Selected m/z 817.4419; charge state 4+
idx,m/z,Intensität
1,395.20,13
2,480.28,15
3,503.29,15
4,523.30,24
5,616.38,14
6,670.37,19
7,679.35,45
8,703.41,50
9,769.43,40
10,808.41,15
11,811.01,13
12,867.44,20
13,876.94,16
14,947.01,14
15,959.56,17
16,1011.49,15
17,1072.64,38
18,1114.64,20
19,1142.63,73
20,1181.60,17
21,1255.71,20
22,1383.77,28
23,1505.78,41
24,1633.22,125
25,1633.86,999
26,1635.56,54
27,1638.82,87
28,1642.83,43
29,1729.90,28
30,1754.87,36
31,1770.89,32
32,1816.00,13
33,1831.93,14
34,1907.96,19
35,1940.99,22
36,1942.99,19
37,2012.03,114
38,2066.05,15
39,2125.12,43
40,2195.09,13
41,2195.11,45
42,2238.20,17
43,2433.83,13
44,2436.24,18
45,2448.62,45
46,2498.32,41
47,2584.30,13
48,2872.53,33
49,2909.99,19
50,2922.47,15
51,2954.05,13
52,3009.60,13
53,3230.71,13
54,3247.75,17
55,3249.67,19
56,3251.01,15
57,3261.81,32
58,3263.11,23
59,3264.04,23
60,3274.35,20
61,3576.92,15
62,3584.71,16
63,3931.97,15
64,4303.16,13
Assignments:
395.20 → b4
480.28 → y9++
503.29 → y4
523.30 → b5
616.38 → y5
670.37 → b6
703.41 → y6
769.43 → b7
876.94 → y16-H2O++
959.56 → y9
1072.64 → y10
1114.64 → a10
1142.63 → b10
1255.71 → b11
1383.77 → b13
1505.78 → y14
1633.86 → precursor++
1642.83 → y15
1770.89 → y16
1940.99 → y18
2012.03 → y19
2125.12 → y20
2195.11 → b20
2238.20 → y21
2436.24 → b23
2498.32 → y23
2872.53 → y26
3009.60 → y27
Best candidate: GSIHKFVPYLIAGIQHSCQDIGAKSLTQVR
Confidence: very strong
Elemental formula: C146H236N42O41S; Precursor error: -0.3 ppm; Backbone bonds with an ion: 19 of 29; Protein: Inosine-5'-monophosphate dehydrogenase 2 (Impdh2, P24547)

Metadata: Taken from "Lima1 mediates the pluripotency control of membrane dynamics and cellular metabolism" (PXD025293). Sample species: Mus musculus. The study examines the role of Lima1 in mouse embryos and pluripotent stem cells, including its control by the naive pluripotency circuit and its function in membrane blebbing and mitochondrial energetics. This proteomics dataset identifies potential Lima1 interactors by proximity-dependent biotinylation followed by enrichment of biotinylated peptides. Sample details: treatment: proximity-dependent biotinylation of Lima1 interactors; extract: anti-biotin antibody enrichment of biotinylated peptides. For digestion, trypsin was used. The mass spectrometer was timsTOF Pro. The software merged each recognised isotope cluster into one peak at charge 1.